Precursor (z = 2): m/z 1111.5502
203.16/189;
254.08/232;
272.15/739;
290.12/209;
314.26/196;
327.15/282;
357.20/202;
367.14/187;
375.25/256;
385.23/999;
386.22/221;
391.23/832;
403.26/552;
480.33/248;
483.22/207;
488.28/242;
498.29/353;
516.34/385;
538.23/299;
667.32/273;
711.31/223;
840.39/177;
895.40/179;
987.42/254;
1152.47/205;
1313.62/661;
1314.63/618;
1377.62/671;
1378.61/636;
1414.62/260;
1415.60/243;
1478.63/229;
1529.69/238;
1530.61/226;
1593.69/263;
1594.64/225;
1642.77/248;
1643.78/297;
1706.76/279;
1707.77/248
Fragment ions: y3 +PM[Oxidation]K = 391.23 | y4 +F = 538.23 | y5 +E = 667.32 | y7 +LD = 895.40 | y10 +AAD = 1152.47 | y12 +PQ = 1377.62 | y13 +T = 1478.63 | y14 +D = 1593.69 | y15 +L = 1706.76 | b2 +TT = 203.16 | b3 +S = 290.12 | b4 +L = 403.26 | b5 +I = 516.34 | b3-H2O = 272.15 | b4-H2O = 385.23 | b5-H2O = 498.29 | a4 = 375.25 | a5 = 488.28 | b4-H2O iso1 = 386.22 | y12 iso1 = 1378.61 | y14 iso1 = 1594.64 | y15 iso1 = 1707.77
Top hit: TTSLILDTPQAADLDEFPM[Oxidation]K (0.99)
Precursor mass error: +1.5 ppm; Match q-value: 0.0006; Measured neutral mass: 2221.086 Da; Stretches of unproven order: P9-Q10, A11-D13, L14-D15, P18-K20

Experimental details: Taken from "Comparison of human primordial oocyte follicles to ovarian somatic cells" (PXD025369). The sample material stems from Homo sapiens. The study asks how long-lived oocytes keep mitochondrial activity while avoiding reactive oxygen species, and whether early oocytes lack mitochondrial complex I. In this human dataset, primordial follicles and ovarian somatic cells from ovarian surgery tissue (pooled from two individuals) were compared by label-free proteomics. Recorded for this sample: clinical group: ovarian surgery patients. The protein sample was treated with trypsin for digestion. Acquisition details: instrument Orbitrap Eclipse, fragmentation HCD. MS2 resolution: low (0.5 m/z tolerance).